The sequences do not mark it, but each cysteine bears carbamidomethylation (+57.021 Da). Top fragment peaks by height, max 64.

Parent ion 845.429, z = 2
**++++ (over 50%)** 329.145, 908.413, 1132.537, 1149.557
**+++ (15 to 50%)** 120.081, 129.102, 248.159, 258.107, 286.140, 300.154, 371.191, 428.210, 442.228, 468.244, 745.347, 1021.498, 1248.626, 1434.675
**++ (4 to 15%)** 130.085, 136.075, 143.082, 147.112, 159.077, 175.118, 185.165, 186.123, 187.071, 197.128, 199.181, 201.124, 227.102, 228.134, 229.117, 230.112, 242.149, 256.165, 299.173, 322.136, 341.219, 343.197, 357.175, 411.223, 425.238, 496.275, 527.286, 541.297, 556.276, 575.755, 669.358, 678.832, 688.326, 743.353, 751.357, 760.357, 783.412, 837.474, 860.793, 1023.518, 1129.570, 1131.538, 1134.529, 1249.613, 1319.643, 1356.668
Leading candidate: AAIDAVQIYGGYGYTK, 99%
Mods: none
Formula: C78H116N18O24
Order not fixed by the main ion series: G11-Y12
Fragment assignments: 129.102 (y1-H2O), 130.085 (y1-NH3), 136.075 (imm(Y)), 143.082 (b2), 147.112 (y1), 159.077 (int(DA-CO)), 187.071 (int(DA)), 201.124 (int(ID-CO)), 228.134 (int(VQ)), 229.117 (int(ID)), 242.149 (int(QI)), 248.159 (y2), 256.165 (b3), 286.140 (int(DAV)), 300.154 (int(AID)), 341.219 (int(VQI)), 343.197 (a4), 371.191 (b4), 411.223 (y3), 442.228 (b5), 468.244 (y4), 541.297 (b6), 669.358 (b7), 688.326 (y6), 745.347 (y7), 908.413 (y8), 1021.498 (y9), 1131.538 (y10-H2O), 1132.537 (y10-NH3), 1149.557 (y10), 1248.626 (y11), 1319.643 (y12), 1434.675 (y13)

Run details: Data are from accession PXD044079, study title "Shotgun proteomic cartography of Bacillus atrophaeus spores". Source organism: Bacillus atrophaeus ATCC 9372. Sample details: strain: ATCC 9372; material: spores; extract: SDS-PAGE single band, trypsin digest. Peptides were produced with trypsin as the protease. Analysis was carried out on Q Exactive HF.